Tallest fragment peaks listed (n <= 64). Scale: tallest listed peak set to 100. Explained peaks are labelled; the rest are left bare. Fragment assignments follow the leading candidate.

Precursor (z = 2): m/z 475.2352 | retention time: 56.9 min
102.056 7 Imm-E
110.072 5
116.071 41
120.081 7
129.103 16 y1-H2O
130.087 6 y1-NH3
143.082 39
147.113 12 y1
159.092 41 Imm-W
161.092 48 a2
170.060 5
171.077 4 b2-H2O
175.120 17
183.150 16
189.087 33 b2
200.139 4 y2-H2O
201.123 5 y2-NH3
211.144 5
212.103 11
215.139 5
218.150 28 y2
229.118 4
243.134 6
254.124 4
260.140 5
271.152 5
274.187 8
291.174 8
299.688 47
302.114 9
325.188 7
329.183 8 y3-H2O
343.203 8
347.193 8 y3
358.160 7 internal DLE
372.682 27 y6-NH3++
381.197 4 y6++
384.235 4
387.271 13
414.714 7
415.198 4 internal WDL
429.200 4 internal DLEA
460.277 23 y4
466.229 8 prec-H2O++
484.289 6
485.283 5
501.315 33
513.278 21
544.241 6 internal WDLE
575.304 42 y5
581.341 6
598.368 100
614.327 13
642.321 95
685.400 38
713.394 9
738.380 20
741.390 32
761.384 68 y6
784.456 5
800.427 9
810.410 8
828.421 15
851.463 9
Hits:
* STWDLEAK, confident
Elemental formula: C42H64N10O15
Mass error: +0.6 ppm
Share of listed intensity explained: 37%
Bond coverage: 6 of 7
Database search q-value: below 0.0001
Measured neutral mass: 948.456 Da
Order not fixed by the main ion series: S1-T2

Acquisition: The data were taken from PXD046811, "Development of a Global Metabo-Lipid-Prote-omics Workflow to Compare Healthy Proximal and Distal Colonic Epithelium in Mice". Taxon: Mus musculus. Sample details: genotype: wild type; health: healthy. Digested with trypsin. The instrument was Q Exactive HF-X, and the fragmentation method was HCD.